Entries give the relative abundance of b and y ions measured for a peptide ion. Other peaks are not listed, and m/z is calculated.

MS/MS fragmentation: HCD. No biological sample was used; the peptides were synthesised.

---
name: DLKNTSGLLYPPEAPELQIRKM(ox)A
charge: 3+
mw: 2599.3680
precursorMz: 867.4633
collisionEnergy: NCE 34
m_z: [229.118,237.090,357.213,365.185,415.224,438.260,471.256,471.766,502.781,521.286,551.308,572.304,586.826,634.370,651.348,659.336,699.874,748.401,762.429,829.441,829.932,875.513,942.525,1004.556,1101.609,1105.589,1172.646,1301.688,1398.741,1495.794]
abundance: [2,2,3,2,2,3,7,1,1,5,18,5,9,5,2,2,16,100,6,13,2,6,11,3,23,7,6,3,7,4]
label: ["b2+","y2+","b3+","y3+","b8++","y7++","b4+","b9++","y8++","y4+","y9++","b5+","y10++","y5+","y11++","b6+","y12++","y13++","y6+","b8+","y14++","y7+","b9+","y8+","y9+","b10+","y10+","y11+","y12+","y13+"]

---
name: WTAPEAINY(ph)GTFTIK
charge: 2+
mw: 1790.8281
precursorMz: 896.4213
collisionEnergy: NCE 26
m_z: [147.113,260.197,288.134,359.171,361.245,508.313,585.267,656.304,666.382,717.339,752.858,769.388,909.412,1023.455,1136.539,1207.576,1336.618,1433.671,1504.708]
abundance: [2,3,6,3,3,1,1,1,4,100,51,2,3,18,14,11,2,26,6]
label: ["y1+","y2+","b2+","b3+","y3+","y4+","b5+","b6+","y6+","y12++","y13++","b7+","y7+","y8+","y9+","y10+","y11+","y12+","y13+"]

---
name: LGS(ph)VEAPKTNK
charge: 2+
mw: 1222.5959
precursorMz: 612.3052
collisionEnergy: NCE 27
m_z: [147.113,171.113,261.156,294.179,329.698,338.111,362.203,394.219,443.753,490.298,527.252,555.763,566.222,587.351,637.259,658.388,787.431,886.499,963.455,1053.498,1077.498,1110.519]
abundance: [12,10,11,2,2,17,18,6,10,6,16,8,8,100,5,75,88,21,1,2,4,3]
label: ["y1+","b2+","y2+","y5++","y6++","b3+","y3+","y7++","y8++","y4+","y9++","y10++","b5+","y5+","b6+","y6+","y7+","y8+","b9+","y9+","b10+","y10+"]

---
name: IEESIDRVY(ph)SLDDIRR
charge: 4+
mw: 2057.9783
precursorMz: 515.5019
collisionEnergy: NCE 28
m_z: [166.114,175.119,222.656,243.134,280.169,337.683,372.177,437.741,458.229,496.572,534.266,559.255,563.277,606.291,649.305,686.840,744.354,844.412]
abundance: [1,6,45,26,19,4,2,3,9,6,6,1,39,100,84,1,2,6]
label: ["y2++","y1+","y3++","b2+","y4++","y5++","b3+","y7++","y10+++","y11+++","y12+++","y8++","y13+++","y14+++","y15+++","y10++","y11++","y13++"]

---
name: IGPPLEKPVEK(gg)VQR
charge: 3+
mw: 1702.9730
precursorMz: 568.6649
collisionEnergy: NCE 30
m_z: [171.113,175.119,268.166,303.178,402.246,485.277,549.325,613.846,644.384,670.388,718.915,767.441,773.426,795.952,969.548,1097.643]
abundance: [5,3,2,3,3,5,7,7,5,10,100,26,5,41,25,3]
label: ["b2+","y1+","b3+","y2+","y3+","y7++","y8++","y9++","y4+","y10++","y11++","y12++","y5+","y13++","y7+","y8+"]

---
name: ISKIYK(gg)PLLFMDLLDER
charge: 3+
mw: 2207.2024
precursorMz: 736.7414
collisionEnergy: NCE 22
m_z: [175.119,201.123,304.162,329.218,419.188,442.302,446.216,519.750,529.324,532.273,576.292,585.866,605.366,645.357,659.400,681.360,724.920,760.384,782.434,802.429,838.976,847.504,883.961,891.424,895.518,940.503,944.556,953.031,1004.550,1017.553,1038.492,1048.066,1057.641,1151.577,1170.724,1361.713]
abundance: [7,9,37,12,26,19,6,19,30,32,5,94,31,26,71,54,43,76,29,17,27,40,21,79,22,15,5,24,5,5,100,8,16,26,14,11]
label: ["y1+","b2+","y2+","b3+","y3+","b4+","y7++","y8++","b8++","y4+","y9++","b9++","b5+","y5+","b10++","y11++","b11++","y6+","b12++","y12++","b13++","b6+","y13++","y7+","b14++","y14++","b7+","b15++","y15++","b16++","y8+","y16++","b8+","y9+","b9+","y11+"]